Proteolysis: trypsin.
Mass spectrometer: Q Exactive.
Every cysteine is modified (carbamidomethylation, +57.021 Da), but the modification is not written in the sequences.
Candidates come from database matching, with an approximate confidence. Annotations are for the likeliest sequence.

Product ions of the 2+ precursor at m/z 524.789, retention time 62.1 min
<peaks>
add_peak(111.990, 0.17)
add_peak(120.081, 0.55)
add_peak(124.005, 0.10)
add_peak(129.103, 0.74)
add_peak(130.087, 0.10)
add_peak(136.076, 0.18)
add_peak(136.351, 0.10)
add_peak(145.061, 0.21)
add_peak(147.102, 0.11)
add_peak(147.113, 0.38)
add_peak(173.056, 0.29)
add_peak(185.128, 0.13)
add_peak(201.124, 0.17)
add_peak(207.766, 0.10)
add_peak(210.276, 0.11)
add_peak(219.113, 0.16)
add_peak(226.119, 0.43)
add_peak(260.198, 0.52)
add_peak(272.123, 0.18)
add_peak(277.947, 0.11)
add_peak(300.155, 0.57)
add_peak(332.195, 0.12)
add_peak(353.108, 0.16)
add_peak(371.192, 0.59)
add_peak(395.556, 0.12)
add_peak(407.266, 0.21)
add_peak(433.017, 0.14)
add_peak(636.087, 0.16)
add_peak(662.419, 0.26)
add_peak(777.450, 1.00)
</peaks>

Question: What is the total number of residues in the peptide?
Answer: 10 residues long.

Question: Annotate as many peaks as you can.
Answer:
- y1 +K, 147.11
- y2 +L, 260.20
- y3 +F, 407.27
- y6 +ALA, 662.42
- y7 +D, 777.45
- b2 +DG, 173.06
- b3 +V, 272.12
- y1-H2O, 129.10
- y1-NH3, 130.09
- a2, 145.06
- int AL, 185.13
- int AF, 219.11
- int DAL, 300.16
- int LAF, 332.20
- int DALA, 371.19
- F immonium, 120.08

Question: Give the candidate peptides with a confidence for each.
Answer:
1. DGVDALAFLK (0.99)